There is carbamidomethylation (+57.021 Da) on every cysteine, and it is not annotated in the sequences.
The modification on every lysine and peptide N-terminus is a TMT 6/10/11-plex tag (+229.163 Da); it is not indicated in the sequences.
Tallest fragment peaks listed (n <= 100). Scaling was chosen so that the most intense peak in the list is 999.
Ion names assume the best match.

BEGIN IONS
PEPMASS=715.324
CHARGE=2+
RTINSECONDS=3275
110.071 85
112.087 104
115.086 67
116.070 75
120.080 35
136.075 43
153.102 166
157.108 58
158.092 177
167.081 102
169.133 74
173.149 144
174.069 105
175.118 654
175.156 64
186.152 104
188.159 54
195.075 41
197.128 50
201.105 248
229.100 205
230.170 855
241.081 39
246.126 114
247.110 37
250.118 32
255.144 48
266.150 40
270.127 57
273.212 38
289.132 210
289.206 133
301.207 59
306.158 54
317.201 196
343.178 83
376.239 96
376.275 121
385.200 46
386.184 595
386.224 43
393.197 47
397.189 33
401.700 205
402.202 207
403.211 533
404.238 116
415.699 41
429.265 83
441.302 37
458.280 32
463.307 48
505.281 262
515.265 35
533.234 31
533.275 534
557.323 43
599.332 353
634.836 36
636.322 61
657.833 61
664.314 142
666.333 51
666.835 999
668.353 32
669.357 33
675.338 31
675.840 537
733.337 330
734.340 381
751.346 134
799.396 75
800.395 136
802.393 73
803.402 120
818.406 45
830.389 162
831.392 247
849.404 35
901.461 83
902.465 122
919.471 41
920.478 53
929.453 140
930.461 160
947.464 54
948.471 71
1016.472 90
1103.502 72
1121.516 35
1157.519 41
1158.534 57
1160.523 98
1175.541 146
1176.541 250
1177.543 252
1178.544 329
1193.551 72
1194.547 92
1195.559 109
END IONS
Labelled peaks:
230.170,intact tag
175.118,y1
386.184,y3-NH3
533.275,b3
403.211,y3
599.332,y5
733.337,b5-H3PO4
505.281,a3
289.132,y2-NH3
317.201,b1
158.092,y1-NH3
830.389,b6-H3PO4
930.461,b7-H3PO4 iso1
664.314,b4
929.453,b7-H3PO4
289.206,a1
112.087,Imm-R-NH3
376.239,a2
799.396,y7-H3PO4
636.322,a4
157.108,y1-H2O
306.158,y2
666.333,parent-H3PO4++
385.200,y3-H2O
386.224,b2-H2O
515.265,b3-H2O
668.353,y6-H3PO4
Sequences that fit: {"SSEMS[Phospho]PVPMR": "99%"}
Chemical formula: C53[13C]4H98N14[15N]O21PS2; Matched intensity: 43%; Backbone bonds with an ion: 7 of 9; Protein: Rap guanine nucleotide exchange factor 6 (RAPGEF6, Q8TEU7); Residues: 1153-1162; Species: Homo sapiens; Observed mass: 1428.633 Da; Stretches of unproven order: S2-E3, P6-V7

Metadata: Sample origin: Homo sapiens. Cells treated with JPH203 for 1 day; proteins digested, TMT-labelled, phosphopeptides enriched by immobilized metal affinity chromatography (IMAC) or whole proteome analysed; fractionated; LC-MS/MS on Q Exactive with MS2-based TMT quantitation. Sample conditions: strain: HuCCT1; material: biliary tract cancer cells; extract: IMAC phosphopeptide enrichment. Digestion of the proteins employed trypsin. For these measurements the instrument was Q Exactive.